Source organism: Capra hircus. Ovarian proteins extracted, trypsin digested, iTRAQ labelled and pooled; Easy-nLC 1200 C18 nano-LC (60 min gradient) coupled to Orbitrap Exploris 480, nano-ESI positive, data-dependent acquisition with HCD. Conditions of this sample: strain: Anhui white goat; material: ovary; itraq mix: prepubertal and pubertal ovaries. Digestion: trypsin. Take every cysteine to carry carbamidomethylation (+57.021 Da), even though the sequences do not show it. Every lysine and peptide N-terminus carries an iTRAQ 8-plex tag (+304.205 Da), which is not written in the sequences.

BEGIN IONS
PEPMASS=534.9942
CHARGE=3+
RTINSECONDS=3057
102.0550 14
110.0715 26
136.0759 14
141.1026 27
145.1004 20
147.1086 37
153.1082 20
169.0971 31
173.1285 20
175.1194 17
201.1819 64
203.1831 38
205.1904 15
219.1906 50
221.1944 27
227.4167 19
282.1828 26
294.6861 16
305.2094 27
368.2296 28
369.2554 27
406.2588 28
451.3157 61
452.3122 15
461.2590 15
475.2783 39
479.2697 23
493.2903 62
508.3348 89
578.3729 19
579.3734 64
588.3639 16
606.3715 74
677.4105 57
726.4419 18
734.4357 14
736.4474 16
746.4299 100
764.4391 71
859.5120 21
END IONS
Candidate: TSLASLFAGK - firm
Modified residues: only the fixed ones
Molecular formula: C59[13C]14H123N17[15N]2O20
Explained intensity: 56%
Cleavages seen: 9 of 9
From protein: GTP-binding protein (REM1, A0A452ENP9)
Location: 94-103
Organism: Capra hircus
Observed mass: 1601.961 Da
Order not fixed by the main ion series: none
Identified fragments:
- b5-18, 746.4299
- y2, 508.3348
- b3, 606.3715
- b5, 764.4391
- y3, 579.3734
- b2, 493.2903
- y1, 451.3157
- b4, 677.4105
- b2-18, 475.2783
- b1, 406.2588
- cleaved tag, 305.2094
- b6-18, 859.5120
- a3, 578.3729
- y4, 726.4419
- b3-18, 588.3639
- a5, 736.4474